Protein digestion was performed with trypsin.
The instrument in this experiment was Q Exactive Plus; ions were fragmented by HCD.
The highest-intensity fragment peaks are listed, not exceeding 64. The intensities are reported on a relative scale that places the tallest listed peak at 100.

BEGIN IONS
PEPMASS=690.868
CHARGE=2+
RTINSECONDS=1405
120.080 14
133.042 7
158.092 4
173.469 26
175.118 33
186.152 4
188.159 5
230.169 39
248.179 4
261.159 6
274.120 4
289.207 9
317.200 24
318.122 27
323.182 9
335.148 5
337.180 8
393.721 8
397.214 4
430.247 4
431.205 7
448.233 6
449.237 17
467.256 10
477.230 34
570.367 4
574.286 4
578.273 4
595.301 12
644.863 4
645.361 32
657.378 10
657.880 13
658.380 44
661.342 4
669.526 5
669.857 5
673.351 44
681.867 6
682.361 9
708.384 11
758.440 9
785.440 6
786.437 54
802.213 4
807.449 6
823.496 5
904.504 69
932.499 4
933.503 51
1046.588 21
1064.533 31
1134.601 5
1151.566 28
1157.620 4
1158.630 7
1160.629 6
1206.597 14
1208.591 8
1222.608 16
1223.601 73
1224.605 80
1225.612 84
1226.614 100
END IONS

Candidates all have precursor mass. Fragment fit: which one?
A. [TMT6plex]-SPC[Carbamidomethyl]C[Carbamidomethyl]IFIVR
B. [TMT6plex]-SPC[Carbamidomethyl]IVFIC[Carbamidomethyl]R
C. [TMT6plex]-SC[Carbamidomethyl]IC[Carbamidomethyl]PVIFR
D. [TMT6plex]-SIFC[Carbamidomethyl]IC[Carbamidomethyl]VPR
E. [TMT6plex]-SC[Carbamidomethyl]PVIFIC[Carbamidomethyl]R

Result: E, [TMT6plex]-SC[Carbamidomethyl]PVIFIC[Carbamidomethyl]R. Matched b and y ions by option: 5 for A, 11 for B, 5 for C, 3 for D and 15 for E.

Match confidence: almost certain
Assignments:
120.080 immonium F
133.042 immonium C(cam)
158.092 y1-NH3
175.118 y1
230.169 tag ion
261.159 IF internal
274.120 IC[Carbamidomethyl] internal
289.207 a1
317.200 b1
318.122 y2-NH3
335.148 y2
431.205 y3-NH3
448.233 y3
449.237 a2
477.230 b2
570.367 PVIFI internal
574.286 b3
578.273 y4-NH3
595.301 y4
645.361 a4
673.351 b4
681.867 parent-H2O 2+
682.361 parent-NH3 2+
708.384 y5
758.440 a5
786.437 b5
807.449 y6
904.504 y7
933.503 b6
1046.588 b7
1064.533 y8